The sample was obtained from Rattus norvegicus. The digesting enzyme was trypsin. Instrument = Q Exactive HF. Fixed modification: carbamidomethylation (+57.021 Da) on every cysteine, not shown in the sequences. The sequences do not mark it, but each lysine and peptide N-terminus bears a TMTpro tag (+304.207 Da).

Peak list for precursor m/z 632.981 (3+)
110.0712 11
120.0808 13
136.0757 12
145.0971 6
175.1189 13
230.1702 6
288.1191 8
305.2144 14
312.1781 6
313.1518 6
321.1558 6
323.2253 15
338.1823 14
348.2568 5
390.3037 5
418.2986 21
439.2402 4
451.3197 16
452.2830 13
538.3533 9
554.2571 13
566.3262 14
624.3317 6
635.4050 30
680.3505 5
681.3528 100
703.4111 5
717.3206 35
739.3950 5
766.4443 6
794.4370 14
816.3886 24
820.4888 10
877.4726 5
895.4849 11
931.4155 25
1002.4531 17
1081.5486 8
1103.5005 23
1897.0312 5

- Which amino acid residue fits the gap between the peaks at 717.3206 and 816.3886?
  Between the peaks lies a gap of 99.0680, matching valine (V), for which the residue mass is 99.0684.

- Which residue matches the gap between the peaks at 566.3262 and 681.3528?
  The match is aspartate (D): gap 115.0266, residue mass 115.0269.

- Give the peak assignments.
  - 175.1189: y1
- 338.1823: y2
- 554.2571: y4
- 717.3206: y5
- 816.3886: y6
- 931.4155: y7
- 1002.4531: y8
- 1103.5005: y9
- 452.2830: b1
- 566.3262: b2
- 681.3528: b3
- 794.4370: b4
- 895.4849: b5
- 1081.5486: b7
- 321.1558: y2-NH3
- 877.4726: b5-H2O
- 766.4443: a4
- 288.1191: internal-TAD
- 120.0808: Imm-F
- 136.0757: Imm-Y
- 305.2144: cleaved tag

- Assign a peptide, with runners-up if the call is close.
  {"FNDITADVYSEYR": "99%"}

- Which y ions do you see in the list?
  y1, y2, y4, y5, y6, y7, y8 and y9.

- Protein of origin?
  Transmembrane anterior posterior transformation 1 (Tapt1, A0A8I6A632), residues 525 to 537 (not unique: other genes encoding it, 1).

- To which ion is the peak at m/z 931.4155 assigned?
  m/z 931.4155 corresponds to y7, i.e. the last 7 residues (DVYSEYR), charge 1+.